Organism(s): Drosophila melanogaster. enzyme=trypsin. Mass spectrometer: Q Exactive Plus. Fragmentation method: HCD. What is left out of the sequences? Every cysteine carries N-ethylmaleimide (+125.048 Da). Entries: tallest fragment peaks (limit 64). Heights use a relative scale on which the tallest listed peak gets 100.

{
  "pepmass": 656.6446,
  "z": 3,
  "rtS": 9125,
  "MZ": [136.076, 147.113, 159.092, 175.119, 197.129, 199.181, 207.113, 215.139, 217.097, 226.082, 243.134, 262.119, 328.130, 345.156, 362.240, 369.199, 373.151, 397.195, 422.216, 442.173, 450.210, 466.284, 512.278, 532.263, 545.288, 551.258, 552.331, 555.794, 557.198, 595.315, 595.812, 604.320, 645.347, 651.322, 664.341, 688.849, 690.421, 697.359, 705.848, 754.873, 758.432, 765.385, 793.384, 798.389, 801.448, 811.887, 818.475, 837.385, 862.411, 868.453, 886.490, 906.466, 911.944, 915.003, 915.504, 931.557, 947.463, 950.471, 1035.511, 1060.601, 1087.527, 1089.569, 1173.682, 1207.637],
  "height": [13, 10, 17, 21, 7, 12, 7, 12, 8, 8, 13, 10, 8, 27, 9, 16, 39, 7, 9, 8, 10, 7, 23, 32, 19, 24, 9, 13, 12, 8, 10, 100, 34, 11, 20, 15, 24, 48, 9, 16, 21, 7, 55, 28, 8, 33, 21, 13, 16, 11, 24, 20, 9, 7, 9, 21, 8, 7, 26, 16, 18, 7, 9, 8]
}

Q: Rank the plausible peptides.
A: [-17.0265]-QNFSDWPSHQILYGHR
Estimated confidence: almost certain

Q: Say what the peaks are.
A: y10^2+ (604.32), y11^2+ (697.36), b3 (373.15), y5 (645.35), y4 (532.26), y13^2+ (798.39), a3 (345.16), y7 (886.49), y8^2+ (512.28), y6 (758.43), y1 (175.12), imm(W) (159.09), y3 (369.20), y12^2+ (754.87), y11-17^2+ (688.85), y9^2+ (555.79), imm(Y) (136.08), b5-18 (557.20), y10-17^2+ (595.81), internal NF (262.12), internal PSHQ (450.21), y10 (1207.64), b4-18 (442.17), b2 (226.08), y10-18^2+ (595.32)
Apparently also in the isolation window: HGVQELEIELQSQLSKK (3+, m/z 656.03): y1 (147.11), y3 (362.24), b4 (422.22), b5 (551.26), b6 (664.34), b7 (793.38), y7 (818.48), b8 (906.47), y8 (931.56), b9 (1035.51), y9 (1060.60), y10 (1173.68)